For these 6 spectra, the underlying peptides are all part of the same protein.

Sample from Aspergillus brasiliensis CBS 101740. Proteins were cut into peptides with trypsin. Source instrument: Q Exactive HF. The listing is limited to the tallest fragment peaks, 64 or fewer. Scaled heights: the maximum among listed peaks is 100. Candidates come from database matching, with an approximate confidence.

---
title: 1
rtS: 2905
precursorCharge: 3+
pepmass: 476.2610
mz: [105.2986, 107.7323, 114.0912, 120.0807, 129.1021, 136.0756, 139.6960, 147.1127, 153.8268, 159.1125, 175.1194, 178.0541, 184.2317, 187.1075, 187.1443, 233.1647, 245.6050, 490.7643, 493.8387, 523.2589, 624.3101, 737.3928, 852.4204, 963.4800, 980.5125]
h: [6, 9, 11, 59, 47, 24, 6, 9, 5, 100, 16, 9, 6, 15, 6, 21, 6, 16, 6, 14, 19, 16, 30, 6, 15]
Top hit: SVFLKDITNAYR [99%]
Peak labels:
m/z 120.0807: imm. F
m/z 136.0756: imm. Y
m/z 159.1125: a2
m/z 175.1194: y1
m/z 187.1075: b2
m/z 490.7643: y8^2+
m/z 523.2589: y4
m/z 624.3101: y5
m/z 737.3928: y6
m/z 852.4204: y7
m/z 963.4800: y8-NH3
m/z 980.5125: y8

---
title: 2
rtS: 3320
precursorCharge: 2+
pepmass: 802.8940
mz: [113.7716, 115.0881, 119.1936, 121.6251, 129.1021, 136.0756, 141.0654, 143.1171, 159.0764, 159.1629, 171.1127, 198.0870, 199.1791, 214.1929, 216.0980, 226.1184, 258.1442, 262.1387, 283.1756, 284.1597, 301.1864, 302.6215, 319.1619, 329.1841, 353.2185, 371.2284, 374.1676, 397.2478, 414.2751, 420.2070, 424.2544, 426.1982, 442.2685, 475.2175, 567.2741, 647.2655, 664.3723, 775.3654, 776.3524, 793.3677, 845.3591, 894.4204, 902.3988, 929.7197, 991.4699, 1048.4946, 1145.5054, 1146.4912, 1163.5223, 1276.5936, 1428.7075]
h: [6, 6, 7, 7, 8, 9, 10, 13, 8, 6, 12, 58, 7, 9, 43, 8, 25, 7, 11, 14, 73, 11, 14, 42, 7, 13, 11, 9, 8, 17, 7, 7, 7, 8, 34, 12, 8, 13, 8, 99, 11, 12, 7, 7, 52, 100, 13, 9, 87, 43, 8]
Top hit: ASGLLDGPTPEFTGDK [99%]
Peak labels:
m/z 129.1021: y1-H2O
m/z 141.0654: b2-H2O
m/z 143.1171: int GL-CO
m/z 159.0764: b2
m/z 171.1127: int GL
m/z 198.0870: b3-H2O
m/z 216.0980: b3
m/z 258.1442: int SGL
m/z 262.1387: y2
m/z 301.1864: a4
m/z 319.1619: y3
m/z 329.1841: b4
m/z 371.2284: int SGLL
m/z 420.2070: y4
m/z 424.2544: b5-H2O
m/z 442.2685: b5
m/z 475.2175: int TPEF
m/z 567.2741: y5
m/z 647.2655: int PEFTGD
m/z 775.3654: y7-H2O
m/z 776.3524: y7-NH3
m/z 793.3677: y7
m/z 894.4204: y8
m/z 991.4699: y9
m/z 1048.4946: y10
m/z 1145.5054: y11-H2O
m/z 1146.4912: y11-NH3
m/z 1163.5223: y11
m/z 1276.5936: y12
m/z 1428.7075: y14-H2O

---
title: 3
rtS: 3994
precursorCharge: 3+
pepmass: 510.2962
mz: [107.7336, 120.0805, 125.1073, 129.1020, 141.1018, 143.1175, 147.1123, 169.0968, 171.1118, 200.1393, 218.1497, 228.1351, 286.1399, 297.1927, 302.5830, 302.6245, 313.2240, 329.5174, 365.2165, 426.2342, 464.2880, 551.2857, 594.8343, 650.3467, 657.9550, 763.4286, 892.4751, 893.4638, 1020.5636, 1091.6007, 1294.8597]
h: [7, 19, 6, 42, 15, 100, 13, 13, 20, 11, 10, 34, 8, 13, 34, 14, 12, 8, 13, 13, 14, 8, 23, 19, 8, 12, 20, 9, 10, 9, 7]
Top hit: GLGLPAKEIADVFAK [99%]
Peak labels:
m/z 120.0805: imm. F
m/z 129.1020: y1-H2O
m/z 141.1018: int PA-CO
m/z 143.1175: a2
m/z 147.1123: y1
m/z 169.0968: int PA
m/z 171.1118: b2
m/z 200.1393: a3
m/z 218.1497: y2
m/z 228.1351: b3
m/z 286.1399: int ADV
m/z 297.1927: int PAK
m/z 365.2165: y3
m/z 426.2342: int PAKE
m/z 464.2880: y4
m/z 594.8343: y11^2+
m/z 650.3467: y6
m/z 763.4286: y7
m/z 892.4751: y8
m/z 1020.5636: y9
m/z 1091.6007: y10

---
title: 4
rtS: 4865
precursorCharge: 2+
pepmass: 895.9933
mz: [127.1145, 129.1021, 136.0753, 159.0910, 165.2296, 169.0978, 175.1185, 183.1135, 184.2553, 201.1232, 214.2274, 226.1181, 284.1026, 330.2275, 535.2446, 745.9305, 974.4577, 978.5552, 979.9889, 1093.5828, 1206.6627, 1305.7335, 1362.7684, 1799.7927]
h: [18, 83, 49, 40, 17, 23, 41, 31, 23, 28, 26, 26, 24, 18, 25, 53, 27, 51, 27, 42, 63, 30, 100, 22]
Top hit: WNKGVLDSFLIEITR [99%]
Peak labels:
m/z 159.0910: imm. W
m/z 175.1185: y1
m/z 284.1026: b2-NH3
m/z 745.9305: y13^2+
m/z 978.5552: y8
m/z 1093.5828: y9
m/z 1206.6627: y10
m/z 1305.7335: y11
m/z 1362.7684: y12

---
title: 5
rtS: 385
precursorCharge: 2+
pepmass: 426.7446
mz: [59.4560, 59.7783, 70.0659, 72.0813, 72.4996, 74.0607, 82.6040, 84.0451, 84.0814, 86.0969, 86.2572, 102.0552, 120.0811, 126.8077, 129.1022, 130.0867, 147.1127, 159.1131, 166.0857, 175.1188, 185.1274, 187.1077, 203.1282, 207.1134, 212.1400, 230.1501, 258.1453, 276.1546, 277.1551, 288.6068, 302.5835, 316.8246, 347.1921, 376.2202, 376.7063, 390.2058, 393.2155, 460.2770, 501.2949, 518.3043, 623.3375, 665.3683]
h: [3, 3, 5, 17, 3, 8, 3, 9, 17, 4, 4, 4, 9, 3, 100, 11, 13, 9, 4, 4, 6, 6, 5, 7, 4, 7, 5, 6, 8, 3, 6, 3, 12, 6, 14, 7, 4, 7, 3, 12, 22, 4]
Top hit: TKYLAEK [99%]
Peak labels:
m/z 74.0607: a1
m/z 84.0451: imm. E-H2O
m/z 84.0814: imm. K-NH3
m/z 86.0969: imm. L/I
m/z 102.0552: imm. E
m/z 129.1022: y1-H2O
m/z 130.0867: y1-NH3
m/z 147.1127: y1
m/z 212.1400: b2-H2O
m/z 230.1501: b2
m/z 258.1453: y2-H2O
m/z 276.1546: y2
m/z 347.1921: y3
m/z 376.2202: y6^2+
m/z 393.2155: b3
m/z 460.2770: y4
m/z 623.3375: y5

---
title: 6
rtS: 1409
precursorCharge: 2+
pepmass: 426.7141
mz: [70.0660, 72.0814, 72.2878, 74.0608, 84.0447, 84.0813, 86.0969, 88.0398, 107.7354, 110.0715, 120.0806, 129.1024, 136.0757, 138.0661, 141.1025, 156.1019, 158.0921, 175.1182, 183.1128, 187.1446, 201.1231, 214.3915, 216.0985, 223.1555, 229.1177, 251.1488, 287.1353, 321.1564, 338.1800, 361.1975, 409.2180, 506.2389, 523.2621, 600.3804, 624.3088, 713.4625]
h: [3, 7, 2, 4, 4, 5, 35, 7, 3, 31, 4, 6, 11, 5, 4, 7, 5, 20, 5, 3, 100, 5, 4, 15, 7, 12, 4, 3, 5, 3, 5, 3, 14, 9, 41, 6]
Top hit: DITNAYR [99%]
Peak labels:
m/z 74.0608: imm. T
m/z 86.0969: imm. L/I
m/z 88.0398: a1
m/z 136.0757: imm. Y
m/z 158.0921: y1-NH3
m/z 175.1182: y1
m/z 201.1231: a2
m/z 216.0985: int TN
m/z 229.1177: b2
m/z 287.1353: int TNA
m/z 321.1564: y2-NH3
m/z 338.1800: y2
m/z 409.2180: y3
m/z 506.2389: y4-NH3
m/z 523.2621: y4
m/z 624.3088: y5

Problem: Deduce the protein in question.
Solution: 6-phosphogluconate dehydrogenase, decarboxylating (ASPBRDRAFT_70964, A0A1L9V0W5).

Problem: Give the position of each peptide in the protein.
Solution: TKYLAEK (133-139), GLGLPAKEIADVFAK (227-241), WNKGVLDSFLIEITR (242-256), ASGLLDGPTPEFTGDK (319-334), SVFLKDITNAYR (388-399), DITNAYR (393-399).

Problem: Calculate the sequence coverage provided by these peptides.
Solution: 65 out of 508 residues (13%).